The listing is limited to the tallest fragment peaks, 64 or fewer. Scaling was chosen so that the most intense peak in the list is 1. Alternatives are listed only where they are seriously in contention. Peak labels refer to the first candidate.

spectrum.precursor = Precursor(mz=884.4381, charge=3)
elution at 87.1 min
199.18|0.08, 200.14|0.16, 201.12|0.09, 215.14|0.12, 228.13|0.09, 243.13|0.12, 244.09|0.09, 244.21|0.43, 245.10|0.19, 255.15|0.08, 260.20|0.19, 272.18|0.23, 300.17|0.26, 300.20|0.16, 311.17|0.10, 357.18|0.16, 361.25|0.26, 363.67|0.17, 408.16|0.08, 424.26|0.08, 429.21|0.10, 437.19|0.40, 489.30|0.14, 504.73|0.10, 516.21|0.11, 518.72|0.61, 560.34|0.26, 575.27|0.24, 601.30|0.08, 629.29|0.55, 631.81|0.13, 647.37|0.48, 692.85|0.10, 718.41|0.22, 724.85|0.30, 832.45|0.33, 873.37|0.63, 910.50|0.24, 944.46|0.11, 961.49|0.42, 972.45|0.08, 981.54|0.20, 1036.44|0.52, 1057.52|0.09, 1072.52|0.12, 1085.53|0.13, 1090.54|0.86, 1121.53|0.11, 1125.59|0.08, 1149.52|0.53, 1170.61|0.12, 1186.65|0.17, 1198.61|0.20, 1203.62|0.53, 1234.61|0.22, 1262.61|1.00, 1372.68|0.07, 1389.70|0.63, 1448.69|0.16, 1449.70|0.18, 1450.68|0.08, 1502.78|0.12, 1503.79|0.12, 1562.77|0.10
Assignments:
- TL internal, 215.14
- EL internal, 243.13
- EN internal, 244.09
- PM[Oxidation] internal, 245.10
- y2, 260.20
- IW-CO internal, 272.18
- IW internal, 300.17
- y3, 361.25
- b6++, 363.67
- PM[Oxidation]Y internal, 408.16
- WLE internal, 429.21
- b7++, 437.19
- y4, 489.30
- b4, 516.21
- b8++, 518.72
- y5, 560.34
- b9++, 575.27
- a5, 601.30
- b5, 629.29
- b10++, 631.81
- y6, 647.37
- y7, 718.41
- b11++, 724.85
- y8, 832.45
- b7, 873.37
- y9-NH3, 944.46
- y9, 961.49
- b8, 1036.44
- y10-H2O, 1072.52
- b9-CH4SO, 1085.53
- y10, 1090.54
- a9, 1121.53
- b9, 1149.52
- b10-CH4SO, 1198.61
- y11, 1203.62
- a10, 1234.61
- b10, 1262.61
- y12-NH3, 1372.68
- y12, 1389.70
- b11, 1448.69
- y13, 1502.78
- y13 M+1, 1503.79
Shortlist:
1) DRDELPM[Oxidation]YLIWLEENASAQTLK: 99%
Calculated mass: 2650.2949 Da; Error: -0.9 ppm; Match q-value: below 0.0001; Organism: Entamoeba histolytica; Observed mass: 2650.292 Da

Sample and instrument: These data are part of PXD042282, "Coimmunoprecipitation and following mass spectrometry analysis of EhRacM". The sample material stems from Entamoeba histolytica HM-1:IMSS. Peptides were generated by digestion with trypsin. Acquired on Orbitrap Fusion Lumos.